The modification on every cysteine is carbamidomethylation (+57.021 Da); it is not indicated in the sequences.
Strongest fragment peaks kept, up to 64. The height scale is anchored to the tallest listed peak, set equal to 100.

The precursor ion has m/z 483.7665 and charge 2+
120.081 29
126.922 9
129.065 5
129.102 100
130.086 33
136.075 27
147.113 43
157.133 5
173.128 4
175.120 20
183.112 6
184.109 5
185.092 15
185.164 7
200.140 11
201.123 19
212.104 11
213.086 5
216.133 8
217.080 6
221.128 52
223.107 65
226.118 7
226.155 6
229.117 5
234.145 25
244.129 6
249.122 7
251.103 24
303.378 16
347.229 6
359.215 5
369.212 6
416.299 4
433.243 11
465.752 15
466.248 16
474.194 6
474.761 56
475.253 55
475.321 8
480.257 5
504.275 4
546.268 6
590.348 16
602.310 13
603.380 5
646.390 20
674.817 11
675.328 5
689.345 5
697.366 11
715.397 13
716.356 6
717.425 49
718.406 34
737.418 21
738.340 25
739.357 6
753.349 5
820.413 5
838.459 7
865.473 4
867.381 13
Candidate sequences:
  QTFDKISK | 99%
Mods: none
Precursor error: +0.3 ppm
Intensity explained: 42%
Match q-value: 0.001
Source protein: Tight junction protein ZO-1 (TJP1, A0A2B4RRX7)
Location: 638-645
Protein's organism: Stylophora pistillata
Matched peaks: 120.081 [imm(F)], 129.102 [y1-H2O], 130.086 [y1-NH3], 147.113 [y1], 212.104 [b2-H2O], 213.086 [b2-NH3], 216.133 [y2-H2O], 234.145 [y2], 347.229 [y3], 369.212 [y6++], 474.194 [b4-H2O], 474.761 [precursor-H2O++], 475.253 [precursor-NH3++], 475.321 [y4], 590.348 [y5], 716.356 [b6-NH3], 737.418 [y6], 820.413 [b7], 838.459 [y7]

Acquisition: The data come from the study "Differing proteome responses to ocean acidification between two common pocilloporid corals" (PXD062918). The sample derives from Stylophora pistillata. Sample conditions: material: whole body tissue; treatment: seawater pCO2 ~940 ppm; time: 62 days; medium: seawater at 28 C; method: Q Exactive HF, label-free. Digestion enzyme: trypsin. Fragmentation mode: HCD.